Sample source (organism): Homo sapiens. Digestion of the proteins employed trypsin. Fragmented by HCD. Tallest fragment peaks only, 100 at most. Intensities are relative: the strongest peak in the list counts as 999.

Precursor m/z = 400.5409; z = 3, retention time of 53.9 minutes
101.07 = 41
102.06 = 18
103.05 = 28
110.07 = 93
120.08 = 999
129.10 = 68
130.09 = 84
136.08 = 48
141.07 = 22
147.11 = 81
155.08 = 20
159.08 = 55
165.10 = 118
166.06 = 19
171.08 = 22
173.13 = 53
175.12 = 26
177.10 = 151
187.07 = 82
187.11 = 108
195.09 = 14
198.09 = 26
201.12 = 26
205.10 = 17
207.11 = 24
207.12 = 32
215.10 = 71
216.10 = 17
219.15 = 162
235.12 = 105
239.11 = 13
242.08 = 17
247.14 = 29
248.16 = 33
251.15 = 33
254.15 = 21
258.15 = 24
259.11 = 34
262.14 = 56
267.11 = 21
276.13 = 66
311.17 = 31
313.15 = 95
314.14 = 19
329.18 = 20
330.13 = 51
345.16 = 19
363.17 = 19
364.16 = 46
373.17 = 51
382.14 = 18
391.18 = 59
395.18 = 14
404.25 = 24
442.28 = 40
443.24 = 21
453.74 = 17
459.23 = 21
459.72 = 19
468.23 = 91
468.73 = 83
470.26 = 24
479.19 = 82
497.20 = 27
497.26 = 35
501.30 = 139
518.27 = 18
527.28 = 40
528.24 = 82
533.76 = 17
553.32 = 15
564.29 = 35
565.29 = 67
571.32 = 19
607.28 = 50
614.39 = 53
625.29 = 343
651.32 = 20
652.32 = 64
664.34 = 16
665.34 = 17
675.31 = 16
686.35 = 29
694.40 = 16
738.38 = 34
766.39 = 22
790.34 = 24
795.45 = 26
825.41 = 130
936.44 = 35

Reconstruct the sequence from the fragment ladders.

Precursor m/z 400.5409 at 3+ works out to 1198.601 Da neutral mass.

y series (read from the C-terminus; start 19.018, water plus a proton):
y1 147.11: +128.09 = K
y2 262.14: +115.03 = possibly D
y3 391.18: +129.04 = E
y4 528.24: +137.06 = H
y5 625.29: +97.05 = P
y6 738.38: +113.09 = L/I
y7 825.41: +87.03 = S
The gap from the last y ion to the whole peptide (MH+) is 374.20, which corresponds to an open gap

From these steps alone: <gap 374.20>SLPHE<gap 115.03>K. Any L could be I.

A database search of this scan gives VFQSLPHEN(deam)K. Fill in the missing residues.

- VFQ: calculated 374.195, observed 374.20
- N(deam): calculated 115.027, observed 115.03
The whole peptide comes to 1198.598 Da, against 1198.601 measured.

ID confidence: 0.99
Explained peaks:
Q immonium	101.07
E immonium	102.06
H immonium	110.07
F immonium	120.08
y1-H2O+	129.10
y1-NH3+	130.09
y1+	147.11
internal-SL-CO	173.13
internal-QS-H2O	198.09
internal-SL	201.12
internal-PH-CO	207.12
internal-QS	216.10
a2+	219.15
internal-PH	235.12
internal-HE-CO	239.11
b2+	247.14
y2+	262.14
internal-HE	267.11
internal-FQ	276.13
internal-QSL-H2O	311.17
y5++	313.15
internal-QSL	329.18
internal-FQS-H2O	345.16
internal-FQS	363.17
internal-PHE	364.16
y3-H2O+	373.17
internal-HEN(deam)	382.14
y3+	391.18
y8-H2O++	468.23
y8-NH3++	468.73
internal-PHEN(deam)	479.19
y4+	528.24
y5-H2O+	607.28
y5+	625.29
y6+	738.38
y7+	825.41
y8-NH3+	936.44